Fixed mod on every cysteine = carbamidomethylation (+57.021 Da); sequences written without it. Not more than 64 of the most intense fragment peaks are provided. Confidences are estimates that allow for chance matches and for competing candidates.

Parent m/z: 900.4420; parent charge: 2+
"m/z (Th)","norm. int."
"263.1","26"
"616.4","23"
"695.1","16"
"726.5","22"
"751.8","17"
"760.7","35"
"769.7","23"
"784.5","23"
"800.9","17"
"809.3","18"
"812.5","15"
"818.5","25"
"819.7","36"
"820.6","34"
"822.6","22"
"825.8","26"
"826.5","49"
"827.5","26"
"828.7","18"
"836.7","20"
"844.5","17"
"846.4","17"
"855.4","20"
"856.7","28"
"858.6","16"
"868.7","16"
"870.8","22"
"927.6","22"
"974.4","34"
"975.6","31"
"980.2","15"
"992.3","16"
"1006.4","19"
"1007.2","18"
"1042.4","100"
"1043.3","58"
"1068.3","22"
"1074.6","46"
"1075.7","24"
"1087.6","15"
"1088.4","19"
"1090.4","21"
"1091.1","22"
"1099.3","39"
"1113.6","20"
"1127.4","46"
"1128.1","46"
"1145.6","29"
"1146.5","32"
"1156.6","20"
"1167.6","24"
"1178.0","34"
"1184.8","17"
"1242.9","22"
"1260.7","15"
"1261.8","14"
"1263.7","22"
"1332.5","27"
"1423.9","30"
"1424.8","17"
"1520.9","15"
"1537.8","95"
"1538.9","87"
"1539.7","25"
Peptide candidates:
1. RLMNTPITFADYNPF: 99%
Chemical formula: C83H122N20O23S
Explained intensity: 35%
Bond coverage: 9 of 14
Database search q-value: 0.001
Protein's organism: Mesomycoplasma hyopneumoniae
Neutral mass: 1798.869 Da
Termini: one end was not made by the enzyme
Annotation: 263.1: y2, 616.4: b5, 726.5: y6, 826.5: b7, 827.5: b7 iso1, 855.4: y7-H2O, 927.6: b8, 974.4: y8, 1074.6: b9, 1075.7: b9 iso1, 1087.6: y9, 1145.6: b10, 1167.6: y10-NH3, 1260.7: b11, 1261.8: b11 iso1, 1423.9: b12, 1424.8: b12 iso1, 1537.8: b13, 1538.9: b13 iso1

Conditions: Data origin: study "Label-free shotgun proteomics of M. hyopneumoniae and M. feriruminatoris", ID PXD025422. The study's record names Mesomycoplasma hyopneumoniae 232 and Mycoplasma feriruminatoris. Experimental condition: strain: 232; material: cells; medium: Hayflick medium without glucose with 0.5% sodium pyruvate; time: 48 h growth. Peptides were produced with trypsin as the protease. Recorded with CID fragmentation (instrument: LTQ Orbitrap Velos). The fragment scans are low resolution (about ±0.5 m/z).